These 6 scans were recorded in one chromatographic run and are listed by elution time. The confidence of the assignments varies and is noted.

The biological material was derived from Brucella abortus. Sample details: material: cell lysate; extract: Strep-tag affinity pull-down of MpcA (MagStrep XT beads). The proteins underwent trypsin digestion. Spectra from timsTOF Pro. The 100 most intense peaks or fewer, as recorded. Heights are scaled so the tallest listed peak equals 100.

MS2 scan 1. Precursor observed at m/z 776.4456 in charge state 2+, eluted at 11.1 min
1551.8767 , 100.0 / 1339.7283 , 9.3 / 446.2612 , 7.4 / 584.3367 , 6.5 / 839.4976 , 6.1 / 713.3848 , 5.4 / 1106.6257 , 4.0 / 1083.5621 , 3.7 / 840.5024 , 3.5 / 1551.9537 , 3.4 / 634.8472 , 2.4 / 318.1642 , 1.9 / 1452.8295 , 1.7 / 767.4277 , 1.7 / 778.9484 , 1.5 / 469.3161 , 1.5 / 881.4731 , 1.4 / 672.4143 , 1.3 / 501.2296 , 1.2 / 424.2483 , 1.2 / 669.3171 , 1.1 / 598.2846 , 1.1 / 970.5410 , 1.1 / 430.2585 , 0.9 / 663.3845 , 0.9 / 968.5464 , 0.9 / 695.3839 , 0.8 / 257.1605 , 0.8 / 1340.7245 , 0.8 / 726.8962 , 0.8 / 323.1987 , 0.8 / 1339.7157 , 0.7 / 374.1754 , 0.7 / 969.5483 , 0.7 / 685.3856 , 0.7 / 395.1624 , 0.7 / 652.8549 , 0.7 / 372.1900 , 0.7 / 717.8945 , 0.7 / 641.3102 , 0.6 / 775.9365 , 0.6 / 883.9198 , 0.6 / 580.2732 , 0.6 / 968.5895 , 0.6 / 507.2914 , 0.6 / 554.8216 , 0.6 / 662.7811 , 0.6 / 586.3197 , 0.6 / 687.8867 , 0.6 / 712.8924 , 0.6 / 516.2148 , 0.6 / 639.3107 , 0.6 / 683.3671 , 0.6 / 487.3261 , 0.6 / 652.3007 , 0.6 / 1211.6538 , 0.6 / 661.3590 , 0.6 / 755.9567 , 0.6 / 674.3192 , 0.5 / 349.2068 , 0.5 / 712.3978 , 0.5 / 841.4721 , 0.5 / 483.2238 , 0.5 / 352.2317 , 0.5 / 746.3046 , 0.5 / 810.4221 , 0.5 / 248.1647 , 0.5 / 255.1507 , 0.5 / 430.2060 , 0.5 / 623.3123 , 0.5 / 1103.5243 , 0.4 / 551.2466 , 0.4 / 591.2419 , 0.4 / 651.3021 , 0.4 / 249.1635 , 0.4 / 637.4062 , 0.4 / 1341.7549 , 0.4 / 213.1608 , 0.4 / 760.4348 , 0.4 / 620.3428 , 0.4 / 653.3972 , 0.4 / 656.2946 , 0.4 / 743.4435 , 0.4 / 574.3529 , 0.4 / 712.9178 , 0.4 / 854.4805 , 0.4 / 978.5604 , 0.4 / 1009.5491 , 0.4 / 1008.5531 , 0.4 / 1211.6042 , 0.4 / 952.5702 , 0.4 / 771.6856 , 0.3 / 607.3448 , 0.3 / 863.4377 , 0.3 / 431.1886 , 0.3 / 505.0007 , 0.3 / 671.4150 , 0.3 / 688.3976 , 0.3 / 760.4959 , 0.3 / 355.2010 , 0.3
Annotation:
248.1647,y2 +TK
349.2068,y3 +T
446.2612,y4 +P
574.3529,y5 +K
671.4150,y6 +P
839.4976,y8 +PA
968.5464,y9 +E
1083.5621,y10 +D
1211.6538,y11 +K
634.8472,y12++ +G
1339.7283,y13 +A
1452.8295,y14 +L
726.8962,y14++
213.1608,b2 +VL
469.3161,b5 +AGK
584.3367,b6 +D
713.3848,b7 +E
810.4221,b8 +P
881.4731,b9 +A
1106.6257,b11 +PK
652.8549,b13++ +PT
653.3972,y6-H2O
661.3590,y13-H2O++
717.8945,y14-H2O++
695.3839,b7-H2O
685.3856,a7
767.4277,parent-H2O++
1551.8767,parent
257.1605,int(AGK)
372.1900,int(AGKD)
840.5024,y8 iso1
969.5483,y9 iso1
1340.7245,y13 iso1
ID: VLAGKDEPAPKPTTK
Estimated confidence: 99%
Precursor mass error: +6.3 ppm
Bonds covered: 13 of 14
Stretches of unproven order: T14-K15

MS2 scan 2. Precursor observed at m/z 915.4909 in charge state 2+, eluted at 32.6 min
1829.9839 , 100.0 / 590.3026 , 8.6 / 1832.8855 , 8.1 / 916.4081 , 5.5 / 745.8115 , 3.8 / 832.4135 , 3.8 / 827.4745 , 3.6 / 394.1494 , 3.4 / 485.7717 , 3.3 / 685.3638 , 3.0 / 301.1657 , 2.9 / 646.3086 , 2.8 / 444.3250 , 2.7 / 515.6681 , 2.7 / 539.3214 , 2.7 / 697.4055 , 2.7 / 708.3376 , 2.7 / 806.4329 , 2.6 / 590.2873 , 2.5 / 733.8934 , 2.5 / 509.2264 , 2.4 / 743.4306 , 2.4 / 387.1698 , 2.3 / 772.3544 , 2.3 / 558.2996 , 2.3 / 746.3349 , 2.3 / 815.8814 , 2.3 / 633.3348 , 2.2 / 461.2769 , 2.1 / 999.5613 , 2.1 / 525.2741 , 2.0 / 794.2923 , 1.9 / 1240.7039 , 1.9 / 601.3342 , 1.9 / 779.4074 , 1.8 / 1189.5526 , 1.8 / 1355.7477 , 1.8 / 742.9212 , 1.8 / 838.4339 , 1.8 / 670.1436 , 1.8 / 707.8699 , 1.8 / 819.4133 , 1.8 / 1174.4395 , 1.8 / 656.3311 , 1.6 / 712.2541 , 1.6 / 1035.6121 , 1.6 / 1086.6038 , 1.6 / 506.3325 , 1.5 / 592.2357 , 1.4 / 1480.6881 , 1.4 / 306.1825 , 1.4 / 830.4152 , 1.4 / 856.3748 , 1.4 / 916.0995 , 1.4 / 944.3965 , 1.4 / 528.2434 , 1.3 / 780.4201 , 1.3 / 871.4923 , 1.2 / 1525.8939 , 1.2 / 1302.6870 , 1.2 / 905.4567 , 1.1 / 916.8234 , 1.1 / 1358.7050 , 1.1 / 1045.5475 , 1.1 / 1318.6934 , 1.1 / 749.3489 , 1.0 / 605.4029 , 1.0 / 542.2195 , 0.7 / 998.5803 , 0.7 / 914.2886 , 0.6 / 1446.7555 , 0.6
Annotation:
461.2769,y5
832.4135,y9
1240.7039,y13
1355.7477,y14 +D
590.2873,b6
998.5803,b10
685.3638,b14++
558.2996,y6-H2O
733.8934,y15-NH3++
1829.9839,parent
ID: AAGFKDPVLVAANDGVGTK
Estimated confidence: 60%

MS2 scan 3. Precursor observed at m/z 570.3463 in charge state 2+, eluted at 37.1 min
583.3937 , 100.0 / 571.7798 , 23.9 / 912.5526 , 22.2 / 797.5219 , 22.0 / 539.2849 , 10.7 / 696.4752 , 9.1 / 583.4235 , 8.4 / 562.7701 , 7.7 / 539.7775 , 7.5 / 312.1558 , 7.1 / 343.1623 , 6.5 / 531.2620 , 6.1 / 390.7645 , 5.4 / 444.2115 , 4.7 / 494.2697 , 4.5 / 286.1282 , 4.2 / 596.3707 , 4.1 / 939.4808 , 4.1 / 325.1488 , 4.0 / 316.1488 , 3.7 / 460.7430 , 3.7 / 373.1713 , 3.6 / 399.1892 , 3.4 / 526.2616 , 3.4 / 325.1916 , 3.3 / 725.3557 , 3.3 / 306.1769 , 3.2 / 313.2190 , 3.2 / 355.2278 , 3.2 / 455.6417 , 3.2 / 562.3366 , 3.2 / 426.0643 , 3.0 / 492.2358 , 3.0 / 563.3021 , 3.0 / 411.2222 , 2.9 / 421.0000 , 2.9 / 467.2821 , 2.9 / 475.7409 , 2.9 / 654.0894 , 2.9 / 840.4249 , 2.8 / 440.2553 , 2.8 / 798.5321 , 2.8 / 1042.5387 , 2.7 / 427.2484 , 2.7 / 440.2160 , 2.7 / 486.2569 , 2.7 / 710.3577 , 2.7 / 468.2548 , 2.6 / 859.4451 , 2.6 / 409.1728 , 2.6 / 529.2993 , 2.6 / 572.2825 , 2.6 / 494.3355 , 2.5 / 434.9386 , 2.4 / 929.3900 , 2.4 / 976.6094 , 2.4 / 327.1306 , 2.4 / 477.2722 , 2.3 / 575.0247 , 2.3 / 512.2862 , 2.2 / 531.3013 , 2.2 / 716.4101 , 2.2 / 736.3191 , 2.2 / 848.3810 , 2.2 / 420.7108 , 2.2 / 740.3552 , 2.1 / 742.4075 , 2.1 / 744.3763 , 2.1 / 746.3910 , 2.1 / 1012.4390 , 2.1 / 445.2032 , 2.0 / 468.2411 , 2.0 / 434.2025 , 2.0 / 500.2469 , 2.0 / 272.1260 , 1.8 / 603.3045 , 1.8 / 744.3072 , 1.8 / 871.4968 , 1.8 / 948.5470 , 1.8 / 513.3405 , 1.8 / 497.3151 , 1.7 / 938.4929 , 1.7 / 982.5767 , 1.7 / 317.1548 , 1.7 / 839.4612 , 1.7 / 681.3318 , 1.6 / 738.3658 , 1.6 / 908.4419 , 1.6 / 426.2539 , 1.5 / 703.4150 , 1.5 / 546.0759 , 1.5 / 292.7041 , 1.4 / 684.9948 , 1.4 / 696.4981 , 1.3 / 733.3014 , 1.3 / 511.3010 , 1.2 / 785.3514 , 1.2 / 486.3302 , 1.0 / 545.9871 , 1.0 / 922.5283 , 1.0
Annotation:
486.3302,y4
583.3937,y5 +P
696.4752,y6 +I
797.5219,y7 +T
912.5526,y8 +D
343.1623,b4
444.2115,b5 +T
497.3151,y9-H2O++
325.1488,b4-H2O
539.2849,b6-H2O
272.1260,int(GVD)
316.1488,int(VDT)
373.1713,int(GVDT)
317.1548,int(VDT) iso1
798.5321,y7 iso1
ID: AGVDTIPVIVR
Estimated confidence: 99%
Precursor mass error: +6.2 ppm
Bonds covered: 5 of 10
Stretches of unproven order: A1-V3, V8-R11

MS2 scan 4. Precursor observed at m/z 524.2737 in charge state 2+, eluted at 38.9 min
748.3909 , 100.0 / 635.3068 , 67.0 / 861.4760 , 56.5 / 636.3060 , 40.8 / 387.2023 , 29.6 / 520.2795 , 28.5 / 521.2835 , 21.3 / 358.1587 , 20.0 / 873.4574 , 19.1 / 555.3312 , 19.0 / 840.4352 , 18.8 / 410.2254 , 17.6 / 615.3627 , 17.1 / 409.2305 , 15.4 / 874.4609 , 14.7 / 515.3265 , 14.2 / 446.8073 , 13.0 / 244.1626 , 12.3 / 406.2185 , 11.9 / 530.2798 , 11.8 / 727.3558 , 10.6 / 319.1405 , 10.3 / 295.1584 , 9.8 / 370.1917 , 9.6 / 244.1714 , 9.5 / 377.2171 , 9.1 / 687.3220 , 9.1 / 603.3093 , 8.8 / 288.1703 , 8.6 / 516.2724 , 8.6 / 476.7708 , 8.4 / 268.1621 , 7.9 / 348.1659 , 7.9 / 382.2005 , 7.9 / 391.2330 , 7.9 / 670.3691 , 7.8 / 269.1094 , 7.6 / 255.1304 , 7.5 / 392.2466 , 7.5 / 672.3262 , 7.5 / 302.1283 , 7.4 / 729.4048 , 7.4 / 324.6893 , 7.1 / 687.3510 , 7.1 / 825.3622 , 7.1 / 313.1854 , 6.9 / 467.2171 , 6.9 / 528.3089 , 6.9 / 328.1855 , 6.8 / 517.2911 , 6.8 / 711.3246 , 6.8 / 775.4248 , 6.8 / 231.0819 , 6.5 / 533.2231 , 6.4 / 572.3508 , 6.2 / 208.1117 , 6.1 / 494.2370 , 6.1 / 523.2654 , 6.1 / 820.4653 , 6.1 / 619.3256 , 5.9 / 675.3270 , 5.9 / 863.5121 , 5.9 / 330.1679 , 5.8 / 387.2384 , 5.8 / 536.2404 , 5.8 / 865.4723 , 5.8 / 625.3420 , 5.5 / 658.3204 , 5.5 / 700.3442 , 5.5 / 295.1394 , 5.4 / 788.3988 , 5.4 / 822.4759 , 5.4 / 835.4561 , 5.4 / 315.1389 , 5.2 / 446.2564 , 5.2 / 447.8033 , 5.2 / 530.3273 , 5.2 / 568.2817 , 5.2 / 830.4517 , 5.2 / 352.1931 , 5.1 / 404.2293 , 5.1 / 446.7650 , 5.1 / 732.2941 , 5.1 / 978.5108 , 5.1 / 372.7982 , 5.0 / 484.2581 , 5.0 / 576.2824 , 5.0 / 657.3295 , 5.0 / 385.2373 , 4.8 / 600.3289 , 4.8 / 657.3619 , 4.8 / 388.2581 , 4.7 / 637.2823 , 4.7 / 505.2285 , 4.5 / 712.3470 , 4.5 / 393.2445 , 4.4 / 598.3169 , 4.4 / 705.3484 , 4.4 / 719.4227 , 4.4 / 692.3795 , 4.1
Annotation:
391.2330,y3 +FPK
520.2795,y4 +E
635.3068,y5 +D
748.3909,y6 +L
861.4760,y7 +L
505.2285,int(LDEF)
636.3060,y5 iso1
ID: ADLLDEFPK
Estimated confidence: 99%
Precursor mass error: +4.2 ppm
Bonds covered: 5 of 8
Stretches of unproven order: A1-D2, F7-K9

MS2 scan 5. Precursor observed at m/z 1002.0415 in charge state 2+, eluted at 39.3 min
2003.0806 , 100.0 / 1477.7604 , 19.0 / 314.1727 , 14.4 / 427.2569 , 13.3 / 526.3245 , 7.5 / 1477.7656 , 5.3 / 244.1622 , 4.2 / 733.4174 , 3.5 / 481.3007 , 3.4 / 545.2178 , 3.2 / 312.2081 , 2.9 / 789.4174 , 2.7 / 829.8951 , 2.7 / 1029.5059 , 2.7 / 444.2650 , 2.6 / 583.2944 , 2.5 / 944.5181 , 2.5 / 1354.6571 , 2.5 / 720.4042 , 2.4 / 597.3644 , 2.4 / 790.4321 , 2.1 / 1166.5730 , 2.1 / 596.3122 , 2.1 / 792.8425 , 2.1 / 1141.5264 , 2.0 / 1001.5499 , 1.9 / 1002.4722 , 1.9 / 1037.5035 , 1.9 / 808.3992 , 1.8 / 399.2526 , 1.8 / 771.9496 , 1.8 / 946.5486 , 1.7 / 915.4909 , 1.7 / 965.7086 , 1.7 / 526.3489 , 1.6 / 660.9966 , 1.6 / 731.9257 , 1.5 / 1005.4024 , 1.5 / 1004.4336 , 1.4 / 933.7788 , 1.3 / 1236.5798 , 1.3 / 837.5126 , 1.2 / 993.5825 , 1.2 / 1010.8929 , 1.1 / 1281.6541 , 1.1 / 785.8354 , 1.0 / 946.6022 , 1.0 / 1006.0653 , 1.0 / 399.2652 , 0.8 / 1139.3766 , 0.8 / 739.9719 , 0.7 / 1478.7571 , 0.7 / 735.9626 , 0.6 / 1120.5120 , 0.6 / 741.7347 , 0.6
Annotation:
244.1622,y2 +PK
1029.5059,y10
1166.5730,y11 +H
1477.7656,y14 +PTL
944.5181,y18++
314.1727,b3 +DVV
427.2569,b4 +L
526.3245,b5 +V
837.5126,b8 +PTL
2003.0806,parent
1478.7571,y14 iso1
ID: DVVLVPTLHDTAGELAQPK
Estimated confidence: 90%
Precursor mass error: -2.5 ppm
Bonds covered: 7 of 18
Stretches of unproven order: P6-L8, D10-Q17, P18-K19

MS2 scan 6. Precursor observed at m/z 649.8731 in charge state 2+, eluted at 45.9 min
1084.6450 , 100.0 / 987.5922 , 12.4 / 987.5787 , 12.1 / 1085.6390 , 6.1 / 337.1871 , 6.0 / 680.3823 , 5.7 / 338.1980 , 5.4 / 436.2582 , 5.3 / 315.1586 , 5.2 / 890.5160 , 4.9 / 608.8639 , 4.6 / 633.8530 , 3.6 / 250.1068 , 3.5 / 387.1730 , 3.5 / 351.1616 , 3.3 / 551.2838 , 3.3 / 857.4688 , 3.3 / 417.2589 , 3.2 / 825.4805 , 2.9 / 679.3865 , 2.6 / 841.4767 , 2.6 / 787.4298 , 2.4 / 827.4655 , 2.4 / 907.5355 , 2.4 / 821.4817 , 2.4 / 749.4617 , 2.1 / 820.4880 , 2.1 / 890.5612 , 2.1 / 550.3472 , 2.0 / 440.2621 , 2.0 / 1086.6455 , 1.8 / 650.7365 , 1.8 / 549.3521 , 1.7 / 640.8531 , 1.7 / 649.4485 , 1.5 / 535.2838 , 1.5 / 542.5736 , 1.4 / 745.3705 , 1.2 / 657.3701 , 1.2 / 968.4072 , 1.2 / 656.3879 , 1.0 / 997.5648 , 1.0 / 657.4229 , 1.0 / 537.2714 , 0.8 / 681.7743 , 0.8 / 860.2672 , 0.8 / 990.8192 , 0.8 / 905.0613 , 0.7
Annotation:
987.5922,y9
1084.6450,y10 +P
551.2838,b6
337.1871,int(PPAA)
436.2582,int(PPAAV)
1085.6390,y10 iso1
1086.6455,y10 iso2
ID: DVPPAAVLEFLK
Estimated confidence: 85%
Precursor mass error: +2.7 ppm
Bonds covered: 3 of 11
Stretches of unproven order: D1-V2, P4-A6, V7-K12